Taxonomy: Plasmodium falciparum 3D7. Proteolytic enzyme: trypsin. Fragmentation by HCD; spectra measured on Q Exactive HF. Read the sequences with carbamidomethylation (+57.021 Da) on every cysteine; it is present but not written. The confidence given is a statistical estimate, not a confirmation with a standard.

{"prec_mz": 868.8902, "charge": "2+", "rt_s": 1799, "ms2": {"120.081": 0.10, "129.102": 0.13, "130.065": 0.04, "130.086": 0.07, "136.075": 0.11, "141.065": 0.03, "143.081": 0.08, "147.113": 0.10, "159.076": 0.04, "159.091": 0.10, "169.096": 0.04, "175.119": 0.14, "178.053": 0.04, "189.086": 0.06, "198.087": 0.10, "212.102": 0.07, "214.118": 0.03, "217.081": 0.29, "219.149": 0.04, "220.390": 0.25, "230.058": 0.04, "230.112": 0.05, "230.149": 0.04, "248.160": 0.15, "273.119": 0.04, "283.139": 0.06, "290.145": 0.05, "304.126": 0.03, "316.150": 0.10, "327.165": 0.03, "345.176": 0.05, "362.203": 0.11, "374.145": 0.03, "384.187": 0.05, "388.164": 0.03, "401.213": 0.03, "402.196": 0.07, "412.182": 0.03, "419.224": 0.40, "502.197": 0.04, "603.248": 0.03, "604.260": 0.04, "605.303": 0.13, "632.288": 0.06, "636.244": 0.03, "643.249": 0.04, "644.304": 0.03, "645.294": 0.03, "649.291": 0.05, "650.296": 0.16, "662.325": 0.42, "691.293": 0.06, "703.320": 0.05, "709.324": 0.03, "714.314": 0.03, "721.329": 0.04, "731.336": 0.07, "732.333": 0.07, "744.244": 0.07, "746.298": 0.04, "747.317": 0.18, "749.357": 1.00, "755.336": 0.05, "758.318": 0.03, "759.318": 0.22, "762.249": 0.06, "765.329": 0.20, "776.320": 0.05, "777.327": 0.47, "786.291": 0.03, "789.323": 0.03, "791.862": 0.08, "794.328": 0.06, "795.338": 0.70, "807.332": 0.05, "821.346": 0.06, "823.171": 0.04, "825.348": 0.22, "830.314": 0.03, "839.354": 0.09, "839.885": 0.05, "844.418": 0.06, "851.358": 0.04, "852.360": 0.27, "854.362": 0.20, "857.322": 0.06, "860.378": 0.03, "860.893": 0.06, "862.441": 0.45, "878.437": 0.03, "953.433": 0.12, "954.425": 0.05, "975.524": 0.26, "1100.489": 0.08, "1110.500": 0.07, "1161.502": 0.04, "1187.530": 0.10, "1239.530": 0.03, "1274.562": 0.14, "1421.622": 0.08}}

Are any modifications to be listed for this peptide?
No, there is none to report.

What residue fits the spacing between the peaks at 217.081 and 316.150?
The spacing comes out at 99.069. That corresponds to valine (V), residue mass 99.068.

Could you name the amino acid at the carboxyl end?
Arginine (R).

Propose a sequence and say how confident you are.
SEVFSSFVYSNAEDR
Confidence: confident

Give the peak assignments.
120.081 -> imm F, 136.075 -> imm Y, 175.119 -> y1, 189.086 -> a2, 217.081 -> b2, 273.119 -> y2-NH3, 290.145 -> y2, 316.150 -> b3, 604.260 -> y5, 691.293 -> y6, 854.362 -> y7, 860.378 -> p-NH3 2+, 953.433 -> y8, 1100.489 -> y9, 1187.530 -> y10, 1274.562 -> y11, 1421.622 -> y12

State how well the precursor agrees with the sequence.
With a calculated m/z of 868.8917, the error comes to -1.8 ppm.

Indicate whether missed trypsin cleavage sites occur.
No.

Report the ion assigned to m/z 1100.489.
m/z 1100.489 is identified as y9, representing the last 9 residues (FVYSNAEDR), charge 1+.

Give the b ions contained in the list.
b2 and b3.